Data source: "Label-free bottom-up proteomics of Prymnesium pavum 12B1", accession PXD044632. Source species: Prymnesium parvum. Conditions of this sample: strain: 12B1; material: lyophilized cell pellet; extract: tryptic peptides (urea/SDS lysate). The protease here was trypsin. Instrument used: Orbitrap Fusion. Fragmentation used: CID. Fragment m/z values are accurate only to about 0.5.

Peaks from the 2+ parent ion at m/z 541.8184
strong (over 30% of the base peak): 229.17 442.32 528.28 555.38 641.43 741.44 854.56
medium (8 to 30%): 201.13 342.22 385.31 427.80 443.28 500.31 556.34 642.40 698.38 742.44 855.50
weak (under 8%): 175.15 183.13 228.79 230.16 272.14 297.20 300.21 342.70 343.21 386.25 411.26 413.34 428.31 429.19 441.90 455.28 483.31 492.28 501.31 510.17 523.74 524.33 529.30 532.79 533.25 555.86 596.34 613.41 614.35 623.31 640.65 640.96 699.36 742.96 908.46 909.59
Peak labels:
- 442.32: y4
- 641.43: b5
- 555.38: y5
- 854.56: y7
- 229.17: b2
- 528.28: b4
- 741.44: y6
- 855.50: y7 iso1
- 342.22: b3
- 385.31: y3
- 443.28: y4 iso1
- 642.40: b5 iso1
- 742.44: y6 iso1
- 698.38: b6
- 201.13: a2
- 427.80: y7++
- 500.31: a4
- 529.30: b4 iso1
- 613.41: a5
- 699.36: b6 iso1
- 386.25: y3 iso1
- 532.79: precursor-H2O++
- 175.15: y1
- 908.46: b8
- 483.31: y8-H2O++
- 623.31: b5-H2O
- 909.59: b8 iso1
Best match: VELWIGPIR - 0.99
Elemental formula: C52H83N13O12
Calculated mass: 1081.6284 Da
Error: -5.7 ppm
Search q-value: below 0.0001
Protein: Uncharacterized protein (AB1Y20_020492, A0AB34JZH5)
Residues the ladder does not order: V1-E2, P7-I8